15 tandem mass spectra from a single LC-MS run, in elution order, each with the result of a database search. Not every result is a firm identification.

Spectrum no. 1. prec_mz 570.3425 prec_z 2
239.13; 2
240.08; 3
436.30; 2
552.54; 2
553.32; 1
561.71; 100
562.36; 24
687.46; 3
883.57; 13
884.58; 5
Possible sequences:
1) QKPVPIATASK (prob. 90%)
Formula: C51H90N14O15
Theoretical neutral mass: 1138.6710 Da
Share of listed intensity explained: 80%
Identified fragments:
561.71  precursor-H2O++
883.57  y9
884.58  y9 13C
687.46  y7
240.08  b2-NH3
436.30  b4-NH3

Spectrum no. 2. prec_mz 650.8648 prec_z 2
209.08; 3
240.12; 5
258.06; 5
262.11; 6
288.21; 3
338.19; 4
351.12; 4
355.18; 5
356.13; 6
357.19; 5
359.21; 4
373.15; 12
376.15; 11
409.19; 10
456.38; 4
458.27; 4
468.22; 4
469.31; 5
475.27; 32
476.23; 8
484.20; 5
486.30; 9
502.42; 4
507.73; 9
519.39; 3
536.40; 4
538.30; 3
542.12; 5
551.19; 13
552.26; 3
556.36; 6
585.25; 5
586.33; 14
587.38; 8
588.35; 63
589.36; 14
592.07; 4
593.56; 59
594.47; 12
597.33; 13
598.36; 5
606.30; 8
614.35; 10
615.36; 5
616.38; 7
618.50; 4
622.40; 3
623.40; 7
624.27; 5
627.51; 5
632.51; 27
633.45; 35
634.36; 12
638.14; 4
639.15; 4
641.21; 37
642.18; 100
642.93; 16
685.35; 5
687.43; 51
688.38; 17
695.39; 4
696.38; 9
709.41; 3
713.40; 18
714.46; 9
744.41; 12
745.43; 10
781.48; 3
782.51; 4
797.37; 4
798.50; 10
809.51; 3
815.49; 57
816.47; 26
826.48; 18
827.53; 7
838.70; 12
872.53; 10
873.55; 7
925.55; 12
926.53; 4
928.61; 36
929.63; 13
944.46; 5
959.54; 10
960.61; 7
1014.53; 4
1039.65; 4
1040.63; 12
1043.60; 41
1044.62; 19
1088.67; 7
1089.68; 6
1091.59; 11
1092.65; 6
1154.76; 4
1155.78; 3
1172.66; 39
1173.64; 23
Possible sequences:
1) KEDLQVIVNSR (prob. 99%)
Formula: C55H97N17O19
Theoretical neutral mass: 1299.7147 Da
Share of listed intensity explained: 60%
Identified fragments:
642.18  precursor-H2O++
588.35  y5
815.49  y7
687.43  y6
1043.60  y9
1172.66  y10
928.61  y8
475.27  y4
816.47  y7 13C
1173.64  y10 13C
1044.62  y9 13C
713.40  b6
826.48  b7
688.38  y6 13C
586.33  a5
589.36  y5 13C
597.33  b5-NH3
929.63  y8 13C
373.15  b3
925.55  b8
376.15  y3
614.35  b5
798.50  y7-NH3 or a7
714.46  b6 13C
486.30  b4
696.38  b6-NH3
476.23  y4 13C
827.53  b7 13C
356.13  b3-NH3
262.11  y2
598.36  b5-NH3 13C
240.12  b2-H2O
355.18  b3-H2O
258.06  b2
615.36  b5 13C
469.31  b4-NH3
1039.65  b9
926.53  b8 13C
359.21  y3-NH3
468.22  b4-H2O
695.39  b6-H2O
809.51  b7-NH3

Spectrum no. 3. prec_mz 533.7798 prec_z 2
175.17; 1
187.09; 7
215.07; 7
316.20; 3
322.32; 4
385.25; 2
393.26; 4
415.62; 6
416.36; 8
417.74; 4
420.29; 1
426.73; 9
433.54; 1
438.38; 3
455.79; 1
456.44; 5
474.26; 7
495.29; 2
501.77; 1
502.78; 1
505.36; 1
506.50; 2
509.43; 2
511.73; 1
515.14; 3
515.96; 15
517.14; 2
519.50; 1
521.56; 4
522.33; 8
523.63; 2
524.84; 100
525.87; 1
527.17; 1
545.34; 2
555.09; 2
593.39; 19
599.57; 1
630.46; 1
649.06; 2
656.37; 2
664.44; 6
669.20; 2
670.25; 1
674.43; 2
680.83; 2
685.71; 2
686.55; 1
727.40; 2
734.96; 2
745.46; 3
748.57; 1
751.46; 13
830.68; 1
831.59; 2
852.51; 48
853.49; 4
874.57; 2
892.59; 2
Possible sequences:
1) TLTSAAEAFR (prob. 99%)
Formula: C46H75N13O16
Theoretical neutral mass: 1065.5455 Da
Share of listed intensity explained: 70%
Identified fragments:
524.84  precursor-H2O++
852.51  y8
593.39  y5
751.46  y7
426.73  y8++
522.33  y4
215.07  b2
474.26  b5
664.44  y6
456.44  b5-H2O
853.49  y8 13C
322.32  y2
393.26  y3
745.46  b8
316.20  b3
674.43  b7
656.37  b7-H2O

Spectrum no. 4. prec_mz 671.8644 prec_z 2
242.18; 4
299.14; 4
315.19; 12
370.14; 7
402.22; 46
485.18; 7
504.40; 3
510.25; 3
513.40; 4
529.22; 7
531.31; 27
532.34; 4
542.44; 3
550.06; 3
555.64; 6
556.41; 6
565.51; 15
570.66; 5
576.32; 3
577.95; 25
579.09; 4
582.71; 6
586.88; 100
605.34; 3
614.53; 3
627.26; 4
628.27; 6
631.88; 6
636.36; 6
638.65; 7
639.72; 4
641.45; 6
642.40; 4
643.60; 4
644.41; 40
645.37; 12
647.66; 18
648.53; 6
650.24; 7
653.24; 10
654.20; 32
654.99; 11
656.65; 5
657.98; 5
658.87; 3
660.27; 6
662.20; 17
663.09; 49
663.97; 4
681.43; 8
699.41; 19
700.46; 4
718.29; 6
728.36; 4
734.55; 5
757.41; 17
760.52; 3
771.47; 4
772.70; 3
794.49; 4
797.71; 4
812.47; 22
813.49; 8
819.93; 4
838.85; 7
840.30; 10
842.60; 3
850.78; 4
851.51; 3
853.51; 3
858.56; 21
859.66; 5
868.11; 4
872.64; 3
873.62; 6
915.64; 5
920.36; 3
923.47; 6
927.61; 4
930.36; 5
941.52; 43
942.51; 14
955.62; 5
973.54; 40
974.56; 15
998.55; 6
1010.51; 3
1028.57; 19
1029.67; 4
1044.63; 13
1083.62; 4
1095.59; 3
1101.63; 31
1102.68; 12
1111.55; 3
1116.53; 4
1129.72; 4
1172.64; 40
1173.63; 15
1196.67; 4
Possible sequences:
1) AVAGADTLIESPAK (prob. 99%)
Formula: C58H99N15O21
Theoretical neutral mass: 1341.7140 Da
Share of listed intensity explained: 66%
Identified fragments:
586.88  y12++
663.09  precursor-H2O++
402.22  y4
941.52  b10
1172.64  y12
973.54  y9
644.41  y6
1101.63  y11
531.31  y5
577.95  y12-H2O++
812.47  b9
858.56  y8
699.41  b8
1028.57  b11
757.41  y7
1173.63  y12 13C
974.56  y9 13C
942.51  b10 13C
1044.63  y10
1102.68  y11 13C
315.19  y3
645.37  y6 13C
681.43  b8-H2O
813.49  b9 13C
370.14  b5
485.18  b6
923.47  b10-H2O
955.62  y9-H2O
859.66  y8 13C
794.49  b9-H2O
1083.62  y11-H2O
700.46  b8 13C
1029.67  b11 13C
242.18  b3
1196.67  b13
532.34  y5 13C
299.14  b4
1010.51  b11-H2O

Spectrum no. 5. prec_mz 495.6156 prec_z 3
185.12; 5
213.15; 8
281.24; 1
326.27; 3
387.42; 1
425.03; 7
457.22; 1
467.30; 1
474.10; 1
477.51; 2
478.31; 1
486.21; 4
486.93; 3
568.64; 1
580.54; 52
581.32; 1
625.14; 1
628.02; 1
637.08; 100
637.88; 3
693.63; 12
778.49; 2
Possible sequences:
1) VLLPESIKTEEAR (prob. 90%)
Formula: C65H113N17O22
Theoretical neutral mass: 1483.8246 Da
Share of listed intensity explained: 90%
Identified fragments:
637.08  y11++
580.54  y10++
693.63  y12++
213.15  b2
425.03  y11+++
185.12  a2
486.21  y4-H2O
326.27  b3

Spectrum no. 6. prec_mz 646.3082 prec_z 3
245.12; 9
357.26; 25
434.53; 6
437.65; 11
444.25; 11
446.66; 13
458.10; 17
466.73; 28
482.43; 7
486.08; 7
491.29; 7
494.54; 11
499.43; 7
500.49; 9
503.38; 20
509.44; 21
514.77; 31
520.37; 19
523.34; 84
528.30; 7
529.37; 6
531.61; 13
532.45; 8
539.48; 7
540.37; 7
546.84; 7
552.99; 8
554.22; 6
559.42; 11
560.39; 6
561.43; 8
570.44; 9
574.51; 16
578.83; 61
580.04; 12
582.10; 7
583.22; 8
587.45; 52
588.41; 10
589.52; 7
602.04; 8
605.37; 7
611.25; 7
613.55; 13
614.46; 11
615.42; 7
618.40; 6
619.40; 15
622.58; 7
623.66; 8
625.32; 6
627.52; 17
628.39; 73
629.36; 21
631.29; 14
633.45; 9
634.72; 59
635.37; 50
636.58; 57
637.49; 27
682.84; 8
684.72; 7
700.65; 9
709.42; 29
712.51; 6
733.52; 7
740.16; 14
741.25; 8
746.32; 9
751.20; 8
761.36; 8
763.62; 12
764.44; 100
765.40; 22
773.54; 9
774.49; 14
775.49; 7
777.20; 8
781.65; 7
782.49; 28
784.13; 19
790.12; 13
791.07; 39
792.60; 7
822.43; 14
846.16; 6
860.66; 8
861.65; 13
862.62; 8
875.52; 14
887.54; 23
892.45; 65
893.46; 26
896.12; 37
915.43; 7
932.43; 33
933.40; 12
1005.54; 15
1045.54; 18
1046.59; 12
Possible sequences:
1) VVHYDM(ox)GNLQEDYPLK (prob. 99%)
Formula: C86H129N21O28S
Theoretical neutral mass: 1935.9037 Da
Share of listed intensity explained: 40%
Identified fragments:
764.44  y6
523.34  b9++
892.45  y7
587.45  b10++
635.37  y5
791.07  b13++
896.12  b15++
932.43  b8
709.42  b12++
466.73  b8++
893.46  y7 13C
357.26  y3
765.40  y6 13C
503.38  y8++ or y4-NH3
520.37  y4
1045.54  b9
1005.54  y8
933.40  b8 13C
1046.59  b9 13C
761.36  b6
499.43  b4
915.43  b8-NH3

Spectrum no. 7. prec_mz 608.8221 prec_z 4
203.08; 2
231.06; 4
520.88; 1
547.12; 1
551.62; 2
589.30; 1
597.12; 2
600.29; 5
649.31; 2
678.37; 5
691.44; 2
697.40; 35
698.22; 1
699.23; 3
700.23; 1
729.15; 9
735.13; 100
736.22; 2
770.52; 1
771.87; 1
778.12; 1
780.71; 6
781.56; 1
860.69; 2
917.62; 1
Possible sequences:
1) TELGSDGNVYGVKDQVGIPLDKK (prob. 90%)
Formula: C106H174N28O37
Theoretical neutral mass: 2431.2595 Da
Share of listed intensity explained: 88%
Identified fragments:
735.13  y21+++
697.40  y20+++
729.15  y21-NH3+++ or y21-H2O+++
780.71  y14++
678.37  y19+++
600.29  y5
231.06  b2
699.23  y13++
649.31  y18+++

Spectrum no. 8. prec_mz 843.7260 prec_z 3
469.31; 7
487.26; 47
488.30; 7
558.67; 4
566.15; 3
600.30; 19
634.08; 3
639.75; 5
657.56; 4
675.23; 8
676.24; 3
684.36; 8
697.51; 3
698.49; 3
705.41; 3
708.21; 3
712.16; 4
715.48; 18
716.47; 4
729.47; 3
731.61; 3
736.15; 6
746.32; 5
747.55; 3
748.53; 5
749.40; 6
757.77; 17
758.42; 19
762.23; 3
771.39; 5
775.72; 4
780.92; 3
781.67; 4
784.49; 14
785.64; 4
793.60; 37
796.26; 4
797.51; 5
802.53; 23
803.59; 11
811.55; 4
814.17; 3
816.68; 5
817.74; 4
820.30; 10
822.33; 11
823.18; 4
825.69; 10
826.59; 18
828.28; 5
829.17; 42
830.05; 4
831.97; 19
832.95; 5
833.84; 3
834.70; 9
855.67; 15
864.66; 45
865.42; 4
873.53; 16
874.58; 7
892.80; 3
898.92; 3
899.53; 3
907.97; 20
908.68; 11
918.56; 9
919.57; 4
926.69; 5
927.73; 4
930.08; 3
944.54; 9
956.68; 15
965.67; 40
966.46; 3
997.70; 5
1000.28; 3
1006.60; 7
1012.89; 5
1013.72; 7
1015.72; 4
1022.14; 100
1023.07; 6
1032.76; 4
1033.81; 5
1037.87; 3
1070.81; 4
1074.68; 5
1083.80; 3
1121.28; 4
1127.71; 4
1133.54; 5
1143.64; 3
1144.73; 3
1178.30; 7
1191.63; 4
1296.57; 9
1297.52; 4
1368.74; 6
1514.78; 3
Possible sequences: not identified

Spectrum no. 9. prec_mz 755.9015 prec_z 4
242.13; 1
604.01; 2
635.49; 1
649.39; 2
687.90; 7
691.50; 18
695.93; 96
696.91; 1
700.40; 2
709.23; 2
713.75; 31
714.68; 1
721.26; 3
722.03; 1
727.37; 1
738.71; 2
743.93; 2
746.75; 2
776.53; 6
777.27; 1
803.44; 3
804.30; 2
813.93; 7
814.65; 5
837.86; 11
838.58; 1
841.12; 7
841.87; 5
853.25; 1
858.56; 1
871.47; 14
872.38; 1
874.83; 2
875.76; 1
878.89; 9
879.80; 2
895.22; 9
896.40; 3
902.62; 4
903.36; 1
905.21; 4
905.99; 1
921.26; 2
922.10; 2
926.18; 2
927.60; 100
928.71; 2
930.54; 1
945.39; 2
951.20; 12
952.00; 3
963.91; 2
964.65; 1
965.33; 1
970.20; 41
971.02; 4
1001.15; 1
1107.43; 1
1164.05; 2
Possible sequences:
1) IGAPATAIIDTAGAEKADLIVVGSHGESGATK (prob. 90%)
Formula: C130H218N36O46
Theoretical neutral mass: 3019.5826 Da
Share of listed intensity explained: 44%
Identified fragments:
927.60  y29+++
970.20  y31+++
871.47  y27+++
951.20  y30+++
837.86  y26+++
895.22  y28+++
813.93  y25+++
776.53  b17++
738.71  y23+++

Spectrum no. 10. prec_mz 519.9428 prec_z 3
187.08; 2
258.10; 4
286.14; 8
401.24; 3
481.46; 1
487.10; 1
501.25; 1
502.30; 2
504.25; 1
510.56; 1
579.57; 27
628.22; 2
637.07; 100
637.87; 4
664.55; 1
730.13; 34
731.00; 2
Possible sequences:
1) VWDPVSEIKDIEK (prob. 90%)
Formula: C71H112N16O23
Theoretical neutral mass: 1556.8086 Da
Share of listed intensity explained: 88%
Identified fragments:
637.07  y11++
730.13  y12++
579.57  y10++
286.14  b2
401.24  b3

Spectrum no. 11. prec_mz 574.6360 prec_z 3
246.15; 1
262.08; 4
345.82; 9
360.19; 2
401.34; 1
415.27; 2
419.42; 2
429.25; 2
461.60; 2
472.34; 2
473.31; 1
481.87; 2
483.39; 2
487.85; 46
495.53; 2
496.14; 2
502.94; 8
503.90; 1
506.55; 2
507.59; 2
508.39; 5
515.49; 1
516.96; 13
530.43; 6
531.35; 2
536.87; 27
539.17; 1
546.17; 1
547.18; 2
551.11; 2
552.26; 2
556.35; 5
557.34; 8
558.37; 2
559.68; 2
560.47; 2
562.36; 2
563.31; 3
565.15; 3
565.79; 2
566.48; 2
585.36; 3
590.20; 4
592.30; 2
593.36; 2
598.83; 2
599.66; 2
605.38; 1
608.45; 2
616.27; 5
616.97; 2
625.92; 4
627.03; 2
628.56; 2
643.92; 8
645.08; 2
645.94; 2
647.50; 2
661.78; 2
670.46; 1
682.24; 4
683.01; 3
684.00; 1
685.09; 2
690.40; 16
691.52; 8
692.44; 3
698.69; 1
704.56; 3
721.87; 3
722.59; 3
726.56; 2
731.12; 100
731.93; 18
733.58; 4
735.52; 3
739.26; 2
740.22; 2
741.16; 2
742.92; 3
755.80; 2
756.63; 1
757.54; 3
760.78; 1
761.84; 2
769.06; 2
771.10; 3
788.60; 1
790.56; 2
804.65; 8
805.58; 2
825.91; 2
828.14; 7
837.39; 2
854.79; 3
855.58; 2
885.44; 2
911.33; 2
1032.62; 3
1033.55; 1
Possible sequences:
1) GGFPLIGDKFPSMEVK (prob. 99%)
Formula: C80H124N18O22S
Theoretical neutral mass: 1720.8858 Da
Share of listed intensity explained: 51%
Identified fragments:
731.12  y13++
487.85  y13+++
536.87  y14+++
690.40  y6
516.96  b10++
345.82  y6++
804.65  y14++
691.52  y6 13C
625.92  y11++
262.08  b3
585.36  b6
1032.62  b10
1033.55  b10 13C

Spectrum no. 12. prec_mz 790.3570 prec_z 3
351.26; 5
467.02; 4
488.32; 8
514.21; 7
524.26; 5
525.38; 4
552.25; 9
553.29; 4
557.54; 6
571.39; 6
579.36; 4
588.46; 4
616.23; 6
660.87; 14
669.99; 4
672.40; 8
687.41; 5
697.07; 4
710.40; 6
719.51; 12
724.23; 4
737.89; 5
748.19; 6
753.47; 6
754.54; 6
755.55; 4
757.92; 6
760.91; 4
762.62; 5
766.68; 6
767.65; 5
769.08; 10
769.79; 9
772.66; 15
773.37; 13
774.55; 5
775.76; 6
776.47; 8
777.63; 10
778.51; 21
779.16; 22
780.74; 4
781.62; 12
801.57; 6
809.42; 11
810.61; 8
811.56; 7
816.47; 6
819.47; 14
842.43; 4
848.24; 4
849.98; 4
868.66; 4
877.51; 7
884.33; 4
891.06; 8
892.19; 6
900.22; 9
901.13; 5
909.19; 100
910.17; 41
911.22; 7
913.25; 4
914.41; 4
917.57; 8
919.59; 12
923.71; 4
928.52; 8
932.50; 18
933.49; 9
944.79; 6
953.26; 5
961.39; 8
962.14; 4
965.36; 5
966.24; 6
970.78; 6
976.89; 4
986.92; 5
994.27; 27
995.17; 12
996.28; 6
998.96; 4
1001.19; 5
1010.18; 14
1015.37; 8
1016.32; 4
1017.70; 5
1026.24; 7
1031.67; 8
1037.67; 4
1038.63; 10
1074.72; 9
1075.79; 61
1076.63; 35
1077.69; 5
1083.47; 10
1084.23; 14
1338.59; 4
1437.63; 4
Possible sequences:
1) WNEWAENSGTYVIM(ox)TGYFGK (prob. 99%)
Formula: C109H149N25O33S
Theoretical neutral mass: 2368.0470 Da
Share of listed intensity explained: 21%
Identified fragments:
932.50  y8
819.47  y7
660.87  b11-H2O++
1010.18  b17++
719.51  b12++
919.59  b16-H2O++
777.63  y14++
1074.72  b18-H2O++ or b9
900.22  b15++
933.49  y8 13C
1031.67  y9
672.40  y6
928.52  b16++
877.51  y16++
514.21  y4
816.47  b6
571.39  y5
616.23  b4
687.41  b5
351.26  y3
1338.59  b11
1437.63  b12

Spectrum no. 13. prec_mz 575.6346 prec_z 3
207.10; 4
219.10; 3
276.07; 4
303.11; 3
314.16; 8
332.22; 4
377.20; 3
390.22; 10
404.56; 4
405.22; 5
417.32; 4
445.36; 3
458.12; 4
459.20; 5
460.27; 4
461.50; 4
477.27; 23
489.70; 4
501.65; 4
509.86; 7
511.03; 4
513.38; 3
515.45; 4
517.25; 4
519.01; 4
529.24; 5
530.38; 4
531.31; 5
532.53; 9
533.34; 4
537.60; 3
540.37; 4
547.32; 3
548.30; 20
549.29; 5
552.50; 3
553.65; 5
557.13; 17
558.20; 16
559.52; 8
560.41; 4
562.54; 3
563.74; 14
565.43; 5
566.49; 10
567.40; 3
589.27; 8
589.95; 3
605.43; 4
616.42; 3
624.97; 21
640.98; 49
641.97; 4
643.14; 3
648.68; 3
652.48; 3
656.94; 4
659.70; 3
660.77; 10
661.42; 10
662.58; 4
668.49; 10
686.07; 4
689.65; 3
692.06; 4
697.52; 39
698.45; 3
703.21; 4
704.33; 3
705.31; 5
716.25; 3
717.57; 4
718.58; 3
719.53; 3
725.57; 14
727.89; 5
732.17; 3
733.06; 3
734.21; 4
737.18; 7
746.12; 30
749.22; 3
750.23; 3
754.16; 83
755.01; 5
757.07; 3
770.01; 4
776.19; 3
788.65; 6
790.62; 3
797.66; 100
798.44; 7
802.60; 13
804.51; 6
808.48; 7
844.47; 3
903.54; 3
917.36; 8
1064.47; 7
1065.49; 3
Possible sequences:
1) SFGIGADGVLFLASSQR (prob. 99%)
Formula: C77H121N21O24
Theoretical neutral mass: 1723.8893 Da
Share of listed intensity explained: 24%
Identified fragments:
746.12  y15++
477.27  y4
624.97  b13++
548.30  y5
661.42  y6
390.22  y3
668.49  b14++
660.77  y13++
589.27  b12++
917.36  b10
808.48  y7
1064.47  b11
804.51  b9
705.31  b8
549.29  y5 13C
405.22  b4
207.10  a2
662.58  y6 13C
1065.49  b11 13C
303.11  y2

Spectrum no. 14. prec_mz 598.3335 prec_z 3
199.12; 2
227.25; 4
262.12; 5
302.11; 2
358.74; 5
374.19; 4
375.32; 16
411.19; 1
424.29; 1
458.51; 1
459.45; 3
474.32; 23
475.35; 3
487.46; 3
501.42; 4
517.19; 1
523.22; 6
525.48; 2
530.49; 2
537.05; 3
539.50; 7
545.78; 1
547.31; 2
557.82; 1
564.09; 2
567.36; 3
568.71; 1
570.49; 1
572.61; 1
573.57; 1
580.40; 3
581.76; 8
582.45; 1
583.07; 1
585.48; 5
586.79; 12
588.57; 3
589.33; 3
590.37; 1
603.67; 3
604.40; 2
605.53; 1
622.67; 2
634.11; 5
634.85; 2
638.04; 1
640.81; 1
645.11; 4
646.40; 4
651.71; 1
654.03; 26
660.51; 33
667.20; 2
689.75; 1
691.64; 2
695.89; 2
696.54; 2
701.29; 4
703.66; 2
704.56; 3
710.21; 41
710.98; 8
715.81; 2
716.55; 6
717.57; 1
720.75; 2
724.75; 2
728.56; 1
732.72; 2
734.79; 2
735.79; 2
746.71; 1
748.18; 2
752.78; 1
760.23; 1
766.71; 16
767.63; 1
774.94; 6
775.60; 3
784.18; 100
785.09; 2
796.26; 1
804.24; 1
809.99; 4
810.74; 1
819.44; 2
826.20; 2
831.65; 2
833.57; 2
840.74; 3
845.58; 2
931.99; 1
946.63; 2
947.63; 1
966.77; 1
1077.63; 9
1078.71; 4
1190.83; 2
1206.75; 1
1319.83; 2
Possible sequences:
1) LLFITDKDMLEVLSR (prob. 99%)
Formula: C81H137N19O24S
Theoretical neutral mass: 1791.9805 Da
Share of listed intensity explained: 68%
Identified fragments:
784.18  y13++
710.21  b12++
660.51  b11++
654.03  y11++
474.32  y4
375.32  y3
766.71  b13++
586.79  b10-H2O++
1077.63  b9
539.50  b9++
716.55  y6
774.94  y13-H2O++
585.48  y5-H2O
262.12  y2
374.19  b3
227.25  b2
1078.71  b9 13C
809.99  b14++
487.46  b4
588.57  b5
475.35  y4 13C
840.74  y14++
1190.83  b10
946.63  b8
717.57  y6 13C
947.63  b8 13C

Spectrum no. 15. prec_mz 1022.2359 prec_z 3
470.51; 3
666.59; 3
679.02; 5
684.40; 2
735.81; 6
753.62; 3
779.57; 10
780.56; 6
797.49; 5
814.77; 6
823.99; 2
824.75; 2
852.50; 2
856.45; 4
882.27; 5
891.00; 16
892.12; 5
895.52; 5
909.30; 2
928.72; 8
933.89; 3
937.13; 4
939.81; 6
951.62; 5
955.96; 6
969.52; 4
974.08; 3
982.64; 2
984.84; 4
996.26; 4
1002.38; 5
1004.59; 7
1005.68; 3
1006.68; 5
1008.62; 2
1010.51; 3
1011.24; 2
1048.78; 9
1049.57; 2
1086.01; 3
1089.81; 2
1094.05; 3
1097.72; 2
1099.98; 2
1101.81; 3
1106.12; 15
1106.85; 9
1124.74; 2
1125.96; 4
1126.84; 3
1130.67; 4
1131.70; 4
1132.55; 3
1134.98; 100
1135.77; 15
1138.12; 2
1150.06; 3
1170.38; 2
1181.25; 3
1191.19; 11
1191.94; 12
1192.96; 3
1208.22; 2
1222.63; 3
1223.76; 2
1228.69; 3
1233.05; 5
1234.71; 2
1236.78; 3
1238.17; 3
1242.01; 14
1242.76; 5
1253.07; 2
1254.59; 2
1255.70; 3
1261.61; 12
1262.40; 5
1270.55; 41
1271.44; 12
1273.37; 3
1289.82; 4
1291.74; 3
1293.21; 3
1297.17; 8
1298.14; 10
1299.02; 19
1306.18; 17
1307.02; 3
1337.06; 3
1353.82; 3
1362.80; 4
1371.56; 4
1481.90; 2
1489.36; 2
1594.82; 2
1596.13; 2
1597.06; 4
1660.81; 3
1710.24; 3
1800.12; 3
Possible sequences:
1) VLELAGTIGDGALINASNPKDFDVAIPIIK (prob. 90%)
Formula: C139H230N34O43
Theoretical neutral mass: 3063.6856 Da
Share of listed intensity explained: 41%
Identified fragments:
1134.98  y22++
1270.55  y25++
1306.18  y26++
1106.12  y21++
1242.01  y24++ or b25++
1261.61  y25-H2O++ or y25-NH3++
1191.19  y23++
1298.14  b26++
1048.78  y20++
1297.17  y26-NH3++ or y26-H2O++
797.49  b8
1130.67  y10
969.52  b10
753.62  y7
684.40  b7

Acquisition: Recorded for this sample: run type: fraction series; organism: Methanosaeta and Candidatus Velamenicoccus archaeovorus (enrichment culture); material: cells; medium: methanogenic medium with limonene as carbon source; fraction: gel slice 10. The sample was digested using trypsin. Acquired on LTQ Orbitrap Velos with CID. Low-resolution MS/MS; allow 0.5 m/z on fragment masses.